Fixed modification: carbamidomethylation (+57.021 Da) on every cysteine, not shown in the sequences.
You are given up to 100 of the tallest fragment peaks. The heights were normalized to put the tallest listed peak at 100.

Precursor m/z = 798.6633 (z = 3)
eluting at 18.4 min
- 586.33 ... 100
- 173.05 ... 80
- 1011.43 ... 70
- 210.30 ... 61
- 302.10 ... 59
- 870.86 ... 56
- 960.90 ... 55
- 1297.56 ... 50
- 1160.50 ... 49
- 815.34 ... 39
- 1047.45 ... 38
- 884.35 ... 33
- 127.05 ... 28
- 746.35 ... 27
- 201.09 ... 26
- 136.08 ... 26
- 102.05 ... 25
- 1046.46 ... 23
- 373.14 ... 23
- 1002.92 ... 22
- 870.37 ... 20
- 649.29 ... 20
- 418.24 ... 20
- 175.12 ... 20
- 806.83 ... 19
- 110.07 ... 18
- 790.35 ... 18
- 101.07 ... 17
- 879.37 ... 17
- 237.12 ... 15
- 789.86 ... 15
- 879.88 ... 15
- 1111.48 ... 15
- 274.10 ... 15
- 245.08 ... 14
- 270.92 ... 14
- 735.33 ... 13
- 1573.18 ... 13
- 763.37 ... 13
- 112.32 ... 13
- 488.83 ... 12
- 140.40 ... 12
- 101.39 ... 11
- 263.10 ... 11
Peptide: GDEATYQCTAHNGNECPAATAR
Confidence: near certain
Alternative assignments: none
PTMs: only the fixed ones
Calculated mass: 2392.9761 Da
Explained intensity: 73%
Backbone bonds with an ion: 14 of 21
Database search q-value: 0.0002
Residues whose order the peaks leave open: G1-D2, T9-A10, G13-E15, P17-A18, A19-A21
What each peak is:
101.07 → Imm-Q
102.05 → Imm-E
110.07 → Imm-H
136.08 → Imm-Y
173.05 → b2+
175.12 → y1+
201.09 → int(EA)
245.08 → int(DE)
274.10 → a3+
302.10 → b3+
373.14 → b4+
418.24 → y4+
586.33 → y6+
649.29 → y12++
735.33 → y14++
746.35 → y7+
806.83 → y15-NH3++
815.34 → y15++
870.37 → y16-H2O++
870.86 → y16-NH3++
879.37 → y16++
960.90 → y17++
1002.92 → y18-NH3++
1011.43 → y18++
1046.46 → y10+
1160.50 → y11+
1297.56 → y12+

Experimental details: Organism(s): Actinia fragacea. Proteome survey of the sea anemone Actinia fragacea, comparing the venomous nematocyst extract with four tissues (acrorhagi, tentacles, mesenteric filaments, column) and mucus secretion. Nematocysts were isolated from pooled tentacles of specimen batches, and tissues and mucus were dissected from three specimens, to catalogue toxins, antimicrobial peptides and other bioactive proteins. Experimental condition: extract: SDT buffer protein extract, trypsin digest. Cleavage enzyme: trypsin. MS/MS acquired on Q Exactive HF.